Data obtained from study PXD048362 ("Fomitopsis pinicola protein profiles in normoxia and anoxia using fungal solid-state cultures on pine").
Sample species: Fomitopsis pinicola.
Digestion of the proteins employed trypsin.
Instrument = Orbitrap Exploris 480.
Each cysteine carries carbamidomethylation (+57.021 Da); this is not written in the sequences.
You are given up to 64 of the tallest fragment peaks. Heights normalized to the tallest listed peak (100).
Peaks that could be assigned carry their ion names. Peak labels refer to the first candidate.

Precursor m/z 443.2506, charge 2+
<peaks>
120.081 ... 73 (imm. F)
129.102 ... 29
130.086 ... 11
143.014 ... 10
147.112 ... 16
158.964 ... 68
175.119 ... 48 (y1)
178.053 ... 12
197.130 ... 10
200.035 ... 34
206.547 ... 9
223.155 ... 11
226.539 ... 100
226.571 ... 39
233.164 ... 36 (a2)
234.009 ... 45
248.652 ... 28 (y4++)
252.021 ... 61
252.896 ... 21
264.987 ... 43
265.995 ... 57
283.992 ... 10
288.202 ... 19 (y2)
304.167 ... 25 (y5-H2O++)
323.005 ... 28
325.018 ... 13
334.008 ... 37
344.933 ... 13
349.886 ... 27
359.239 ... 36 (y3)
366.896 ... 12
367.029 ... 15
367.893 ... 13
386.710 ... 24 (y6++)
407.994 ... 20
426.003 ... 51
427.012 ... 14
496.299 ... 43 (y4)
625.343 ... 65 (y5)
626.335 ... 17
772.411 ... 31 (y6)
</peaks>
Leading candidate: LFEHAIR
Conf.: confident
Other candidates: n/a
Molecular formula: C41H64N12O10; Calculated monoisotopic mass: 884.4868 Da; Precursor error: -0.2 ppm; Bonds covered: 6 of 6; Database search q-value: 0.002; Observed mass: 884.487 Da